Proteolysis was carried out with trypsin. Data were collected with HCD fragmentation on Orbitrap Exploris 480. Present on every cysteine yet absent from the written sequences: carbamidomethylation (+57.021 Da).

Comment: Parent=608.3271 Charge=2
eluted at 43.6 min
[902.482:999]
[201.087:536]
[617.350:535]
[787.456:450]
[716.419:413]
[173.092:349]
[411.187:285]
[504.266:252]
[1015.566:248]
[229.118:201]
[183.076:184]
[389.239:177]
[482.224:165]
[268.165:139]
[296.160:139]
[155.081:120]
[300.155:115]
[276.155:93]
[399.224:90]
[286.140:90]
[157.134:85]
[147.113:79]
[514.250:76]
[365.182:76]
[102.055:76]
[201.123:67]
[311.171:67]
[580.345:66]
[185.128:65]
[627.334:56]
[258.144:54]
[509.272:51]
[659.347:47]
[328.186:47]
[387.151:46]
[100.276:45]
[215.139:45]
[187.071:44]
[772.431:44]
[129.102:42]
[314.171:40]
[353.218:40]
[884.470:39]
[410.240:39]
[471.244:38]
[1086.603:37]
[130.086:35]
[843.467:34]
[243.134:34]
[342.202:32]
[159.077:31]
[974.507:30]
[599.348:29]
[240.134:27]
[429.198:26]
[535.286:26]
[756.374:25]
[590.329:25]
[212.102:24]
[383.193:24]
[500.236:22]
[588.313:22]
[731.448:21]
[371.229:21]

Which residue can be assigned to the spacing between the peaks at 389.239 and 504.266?
With a residue mass of 115.027, aspartate (D) matches the gap of 115.027.

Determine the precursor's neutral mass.
1214.640 Da = 2 × (m/z − 1.00728).

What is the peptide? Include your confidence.
EAIDAVLDLEK
Estimated probability: 0.99
Other contenders: none in contention

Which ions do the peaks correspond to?
102.06 [a1], 129.10 [y1-H2O], 130.09 [y1-NH3], 147.11 [y1], 157.13 [int(AI-CO)], 159.08 [int(DA-CO)], 173.09 [a2], 183.08 [b2-H2O], 185.13 [int(AI)], 187.07 [int(DA)], 201.09 [b2], 201.12 [int(ID-CO)], 215.14 [int(LE-CO)], 229.12 [int(ID)], 243.13 [int(LE)], 258.14 [y2-H2O], 276.16 [y2], 286.14 [int(DAV)], 296.16 [b3-H2O], 300.16 [int(AID)], 314.17 [b3], 328.19 [int(VLD)], 342.20 [int(LDL)], 371.23 [y3-H2O], 389.24 [y3], 399.22 [int(IDAV)], 411.19 [b4-H2O], 429.20 [b4], 471.24 [int(LDLE)], 482.22 [b5-H2O], 500.24 [b5], 504.27 [y4], 617.35 [y5], 716.42 [y6], 787.46 [y7], 884.47 [y8-H2O], 902.48 [y8], 1015.57 [y9], 1086.60 [y10]

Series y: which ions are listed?
y1, y2, y3, y4, y5, y6, y7, y8, y9 and y10.

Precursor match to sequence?
Compared with the calculated m/z (608.3270), the error amounts to +0.2 ppm.